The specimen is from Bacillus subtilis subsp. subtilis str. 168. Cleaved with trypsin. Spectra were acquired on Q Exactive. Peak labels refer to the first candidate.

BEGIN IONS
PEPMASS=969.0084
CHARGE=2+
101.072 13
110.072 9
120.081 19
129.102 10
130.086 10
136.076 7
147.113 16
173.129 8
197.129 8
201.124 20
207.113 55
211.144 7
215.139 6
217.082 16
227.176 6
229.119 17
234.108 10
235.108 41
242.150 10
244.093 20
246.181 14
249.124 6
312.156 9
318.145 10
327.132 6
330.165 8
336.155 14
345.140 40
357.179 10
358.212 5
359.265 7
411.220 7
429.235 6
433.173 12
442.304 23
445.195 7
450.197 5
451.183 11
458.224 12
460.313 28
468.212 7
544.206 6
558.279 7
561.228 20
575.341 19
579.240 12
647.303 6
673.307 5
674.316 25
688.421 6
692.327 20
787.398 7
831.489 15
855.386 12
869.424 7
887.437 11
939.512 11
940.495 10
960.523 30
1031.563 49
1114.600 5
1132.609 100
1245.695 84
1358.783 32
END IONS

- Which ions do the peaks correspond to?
  147.113  y1 +K
246.181  y2 +V
359.265  y3 +L
460.313  y4 +T
575.341  y5 +D
688.421  y6 +I
831.489  y7 +E[Methyl]
960.523  y8 +E
1031.563  y9 +A
1132.609  y10 +T
1245.695  y11 +L
1358.783  y12 +L
235.108  b2 +SF
336.155  b3 +T
451.183  b4 +D
579.240  b5 +Q
692.327  b6 +L
129.102  y1-H2O
130.086  y1-NH3
442.304  y4-H2O
1114.600  y10-H2O
318.145  b3-H2O
433.173  b4-H2O
561.228  b5-H2O
674.316  b6-H2O
787.398  b7-H2O
207.113  a2
197.129  int. LT-H2O
201.124  int. ID-CO
215.139  int. LT
217.082  int. TD
227.176  int. LL
229.119  int. ID
242.150  int. QL
244.093  int. DQ
249.124  int. FT
312.156  int. IDT-H2O
327.132  int. TDQ-H2O
330.165  int. IDT
345.140  int. TDQ
357.179  int. DQL
429.235  int. DTLV
445.195  int. TAEE[Methyl]
458.224  int. TDQL
101.072  immonium Q
120.081  immonium F

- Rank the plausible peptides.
  SFTDQLLTAEE[Methyl]IDTLVK (85%)

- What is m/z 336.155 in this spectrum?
  m/z 336.155, ion b3, the first 3 residues (SFT), charge 1+.